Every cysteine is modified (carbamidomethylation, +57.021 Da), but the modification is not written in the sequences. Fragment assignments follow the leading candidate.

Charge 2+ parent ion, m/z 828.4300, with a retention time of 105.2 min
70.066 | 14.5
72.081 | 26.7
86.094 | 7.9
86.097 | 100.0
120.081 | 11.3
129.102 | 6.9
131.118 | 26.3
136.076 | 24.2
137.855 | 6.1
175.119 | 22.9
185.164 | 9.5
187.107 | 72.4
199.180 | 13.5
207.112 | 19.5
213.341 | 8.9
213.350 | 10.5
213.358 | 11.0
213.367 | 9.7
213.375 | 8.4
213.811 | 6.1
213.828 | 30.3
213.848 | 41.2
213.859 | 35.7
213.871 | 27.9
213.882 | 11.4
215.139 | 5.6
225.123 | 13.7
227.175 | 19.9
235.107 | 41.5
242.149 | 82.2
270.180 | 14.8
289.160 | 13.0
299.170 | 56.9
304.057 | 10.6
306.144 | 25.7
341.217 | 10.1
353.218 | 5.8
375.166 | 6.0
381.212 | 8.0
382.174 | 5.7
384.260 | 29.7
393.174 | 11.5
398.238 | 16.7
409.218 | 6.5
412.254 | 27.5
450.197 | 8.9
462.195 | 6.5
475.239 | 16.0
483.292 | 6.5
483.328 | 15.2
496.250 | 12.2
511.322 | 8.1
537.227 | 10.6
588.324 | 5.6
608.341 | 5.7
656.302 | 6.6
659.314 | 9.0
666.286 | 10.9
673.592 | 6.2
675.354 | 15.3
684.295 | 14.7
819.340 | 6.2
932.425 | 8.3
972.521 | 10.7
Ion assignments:
| m/z | ion |
|---|---|
| 72.081 | Imm-V |
| 86.097 | Imm-L/I |
| 136.076 | Imm-Y |
| 175.119 | y1 |
| 225.123 | b2-NH3 |
| 242.149 | b2 |
| 270.180 | int GLV |
| 299.170 | b3 |
| 384.260 | a4 |
| 398.238 | int QGLV |
| 409.218 | y3 |
| 412.254 | b4 |
| 483.328 | a5 |
| 496.250 | y4 |
| 511.322 | b5 |
| 608.341 | b6-NH3 |
| 659.314 | y5 |
| 819.340 | y6 |
| 932.425 | y7 |
Top hit: LQGLVNVLCYSYAR (high)
PTMs: only the fixed ones | Formula: C74H118N20O21S | Calculated monoisotopic mass: 1654.8501 Da | Matched intensity: 42% | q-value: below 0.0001 | Protein: Argonaute (CNAG_04609, J9VW13) | Taxon: Cryptococcus neoformans | Precursor neutral mass: 1654.845 Da

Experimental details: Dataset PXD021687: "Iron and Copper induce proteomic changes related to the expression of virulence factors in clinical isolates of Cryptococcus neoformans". The origin of the sample is Cryptococcus neoformans VNI. Recorded for this sample: strain: clinical isolate 2807 (VNI); material: cytoplasmic protein extract of yeast cells; medium: minimal medium. The protease here was trypsin. Data acquired on Q Exactive HF.